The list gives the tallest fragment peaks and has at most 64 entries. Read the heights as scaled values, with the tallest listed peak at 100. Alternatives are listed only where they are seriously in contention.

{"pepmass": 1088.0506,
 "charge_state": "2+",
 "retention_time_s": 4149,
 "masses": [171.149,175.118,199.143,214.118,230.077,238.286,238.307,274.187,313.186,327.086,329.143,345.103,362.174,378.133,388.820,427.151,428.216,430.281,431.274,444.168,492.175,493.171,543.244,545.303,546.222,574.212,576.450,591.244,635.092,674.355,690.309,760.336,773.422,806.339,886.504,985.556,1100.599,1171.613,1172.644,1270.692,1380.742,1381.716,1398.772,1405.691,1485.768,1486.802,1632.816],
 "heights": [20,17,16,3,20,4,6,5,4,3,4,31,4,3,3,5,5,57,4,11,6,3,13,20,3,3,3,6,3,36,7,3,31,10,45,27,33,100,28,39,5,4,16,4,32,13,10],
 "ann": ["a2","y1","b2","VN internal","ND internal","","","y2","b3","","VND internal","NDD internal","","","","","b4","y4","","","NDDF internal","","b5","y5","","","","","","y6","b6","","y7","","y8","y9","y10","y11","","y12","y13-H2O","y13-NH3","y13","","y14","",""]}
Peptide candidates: {"VVNDDFSQVADVLVEDGVVR": "almost certain"}
PTMs: none | Elemental formula: C94H151N25O34 | Theoretical neutral mass: 2174.0855 Da | Precursor error: +0.5 ppm | Intensity explained: 81% | Cleavages seen: 17 of 19 | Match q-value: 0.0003 | Organism: Rattus norvegicus | Measured neutral mass: 2174.087 Da

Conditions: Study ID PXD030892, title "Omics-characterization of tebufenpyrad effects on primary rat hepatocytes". Sample from Rattus norvegicus. Sample details: treatment: vehicle (DMSO); dose: 0 µM (1% DMSO); time: 24 h. Digestion was done with trypsin. Source instrument: Q Exactive.